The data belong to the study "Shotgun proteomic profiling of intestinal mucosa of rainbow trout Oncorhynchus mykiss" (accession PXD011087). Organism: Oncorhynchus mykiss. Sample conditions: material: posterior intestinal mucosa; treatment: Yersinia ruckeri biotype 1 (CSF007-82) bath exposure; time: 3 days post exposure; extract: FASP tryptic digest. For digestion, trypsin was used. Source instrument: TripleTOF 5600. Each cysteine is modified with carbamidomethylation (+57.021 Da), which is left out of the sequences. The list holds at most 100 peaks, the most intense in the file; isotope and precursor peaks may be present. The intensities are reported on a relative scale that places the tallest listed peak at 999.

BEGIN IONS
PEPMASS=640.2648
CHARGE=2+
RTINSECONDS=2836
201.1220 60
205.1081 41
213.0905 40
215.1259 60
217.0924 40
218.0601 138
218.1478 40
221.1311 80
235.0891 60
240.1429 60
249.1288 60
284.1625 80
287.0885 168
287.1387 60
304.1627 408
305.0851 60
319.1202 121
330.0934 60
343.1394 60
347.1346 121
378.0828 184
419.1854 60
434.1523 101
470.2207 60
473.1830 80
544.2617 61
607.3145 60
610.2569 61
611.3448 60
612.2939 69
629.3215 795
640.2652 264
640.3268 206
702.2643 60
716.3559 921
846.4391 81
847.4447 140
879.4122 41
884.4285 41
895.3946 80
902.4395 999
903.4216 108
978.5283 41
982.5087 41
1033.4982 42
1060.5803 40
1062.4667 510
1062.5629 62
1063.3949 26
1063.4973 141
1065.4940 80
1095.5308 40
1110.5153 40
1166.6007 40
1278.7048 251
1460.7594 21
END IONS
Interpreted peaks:
m/z 218.0601: b2
m/z 287.1387: y2-NH3
m/z 304.1627: y2
m/z 378.0828: b3
m/z 419.1854: y3
m/z 612.2939: y5-NH3
m/z 629.3215: y5
m/z 640.2652: precursor++
m/z 716.3559: y6
m/z 884.4285: y7-H2O
m/z 902.4395: y7
m/z 1062.4667: y8
Best hit: GCCWSPLDER (99%)
Mods: only the fixed ones
Molecular formula: C52H78N16O18S2
Calculated mass: 1278.5121 Da
Matched intensity: 58%
Cleavages seen: 6 of 9
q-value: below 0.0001
Stretches of unproven order: G1-C2, P6-L7, E9-R10